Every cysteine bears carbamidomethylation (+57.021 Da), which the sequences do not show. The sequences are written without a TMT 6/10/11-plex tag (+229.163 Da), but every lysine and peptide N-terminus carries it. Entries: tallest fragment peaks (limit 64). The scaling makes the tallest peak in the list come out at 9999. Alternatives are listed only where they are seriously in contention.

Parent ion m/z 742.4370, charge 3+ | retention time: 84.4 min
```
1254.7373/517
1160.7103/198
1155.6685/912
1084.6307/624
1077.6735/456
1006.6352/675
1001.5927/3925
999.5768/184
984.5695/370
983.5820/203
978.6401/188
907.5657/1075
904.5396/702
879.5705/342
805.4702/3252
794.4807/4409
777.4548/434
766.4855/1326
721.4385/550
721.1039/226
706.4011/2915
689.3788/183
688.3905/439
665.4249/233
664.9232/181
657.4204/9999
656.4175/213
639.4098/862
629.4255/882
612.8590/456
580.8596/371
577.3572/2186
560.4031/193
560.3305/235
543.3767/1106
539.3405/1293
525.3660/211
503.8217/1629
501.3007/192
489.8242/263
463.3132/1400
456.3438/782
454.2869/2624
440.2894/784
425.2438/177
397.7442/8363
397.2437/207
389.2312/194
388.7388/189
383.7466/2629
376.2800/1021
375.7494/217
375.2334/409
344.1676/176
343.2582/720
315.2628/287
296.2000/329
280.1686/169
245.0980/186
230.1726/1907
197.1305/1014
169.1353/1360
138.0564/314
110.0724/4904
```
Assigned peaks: {"imm(H)": 110.0724, "int. PV-CO": 169.1353, "int. PV": 197.1305, "cleaved tag": 230.1726, "int. M(ox)P": 245.0980, "int. PVV": 296.2000, "a1+": 315.2628, "b1+": 343.2582, "int. M(ox)PV": 344.1676, "y1+": 376.2800, "b5-H2O++": 388.7388, "b5-NH3++": 389.2312, "b5++": 397.7442, "int. PVVE": 425.2438, "b6++": 454.2869, "b2+": 456.3438, "y2+": 463.3132, "y7++": 501.3007, "b7++": 503.8217, "b3-H2O+": 525.3660, "b8++": 539.3405, "b3+": 543.3767, "y3-NH3+": 560.3305, "y3+": 577.3572, "b9++": 612.8590, "a4+": 629.4255, "b4-H2O+": 639.4098, "b4+": 657.4204, "y4-H2O+": 688.3905, "y4-NH3+": 689.3788, "y4+": 706.4011, "precursor-CH4SO+++": 721.1039, "precursor-CH4SO+++ M+1": 721.4385, "a5+": 766.4855, "b5-NH3+": 777.4548, "b5+": 794.4807, "y5+": 805.4702, "a6+": 879.5705, "y6+": 904.5396, "b6+": 907.5657, "a7+": 978.6401, "y7-H2O+": 983.5820, "y7-NH3+": 984.5695, "y7+": 1001.5927, "b7+": 1006.6352, "b8+": 1077.6735, "y8-CH4SO+": 1084.6307, "y9-CH4SO+": 1155.6685, "b9-CH4SO+": 1160.7103, "y10-CH4SO+": 1254.7373}
Possible peptides:
  LLSNHIVAM(ox)PVVENSK (0.99)
Theoretical neutral mass: 2224.2655 Da
Mass error: +10.6 ppm
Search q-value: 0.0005
Order not shown by the fragments: none

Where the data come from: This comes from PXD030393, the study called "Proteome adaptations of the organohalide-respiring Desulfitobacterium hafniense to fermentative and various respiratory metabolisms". Source organism: Desulfitobacterium hafniense DCB-2. Sample conditions: strain: DCB-2; material: cells; extract: OFF-Gel peptide fraction; fraction: 09. Cleaved with trypsin. The instrument in this experiment was Orbitrap Fusion Lumos; ions were fragmented by HCD.